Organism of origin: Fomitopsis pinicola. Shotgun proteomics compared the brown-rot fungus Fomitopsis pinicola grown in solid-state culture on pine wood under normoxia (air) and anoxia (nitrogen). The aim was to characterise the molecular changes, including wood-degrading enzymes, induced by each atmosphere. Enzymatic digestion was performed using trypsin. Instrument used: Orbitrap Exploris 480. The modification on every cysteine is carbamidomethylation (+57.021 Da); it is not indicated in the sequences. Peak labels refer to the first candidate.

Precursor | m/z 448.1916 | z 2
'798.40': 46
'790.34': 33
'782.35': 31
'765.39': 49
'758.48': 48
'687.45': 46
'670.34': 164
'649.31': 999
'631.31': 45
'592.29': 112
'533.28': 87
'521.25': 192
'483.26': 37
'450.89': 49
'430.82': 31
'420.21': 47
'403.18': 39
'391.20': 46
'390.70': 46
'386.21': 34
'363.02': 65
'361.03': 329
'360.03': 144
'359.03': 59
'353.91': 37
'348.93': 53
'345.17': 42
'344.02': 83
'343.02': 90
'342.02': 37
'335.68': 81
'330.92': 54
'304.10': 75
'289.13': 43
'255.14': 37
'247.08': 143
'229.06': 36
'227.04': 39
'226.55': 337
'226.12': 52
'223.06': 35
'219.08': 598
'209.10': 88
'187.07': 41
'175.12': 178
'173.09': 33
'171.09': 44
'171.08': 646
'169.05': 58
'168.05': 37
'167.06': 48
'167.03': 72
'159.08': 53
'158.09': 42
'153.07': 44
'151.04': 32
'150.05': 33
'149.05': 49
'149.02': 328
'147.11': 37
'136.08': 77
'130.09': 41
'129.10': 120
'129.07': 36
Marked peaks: y1 (175.12) | y3 (420.21) | y4 (521.25) | y5 (592.29) | y6 (649.31) | b2 (247.08) | b3 (304.10) | y1-NH3 (158.09) | y2-NH3 (289.13) | y3-NH3 (403.18) | y6-H2O (631.31) | b2-H2O (229.06) | a2 (219.08)
Interpretation: DMGATNMR
Probability correct: 0.99
Other candidates: nothing close
Formula: C33H58N12O13S2; Precursor error: -0.1 ppm; Explained intensity: 38%; Cleavages seen: 5 of 7; Observed mass: 894.369 Da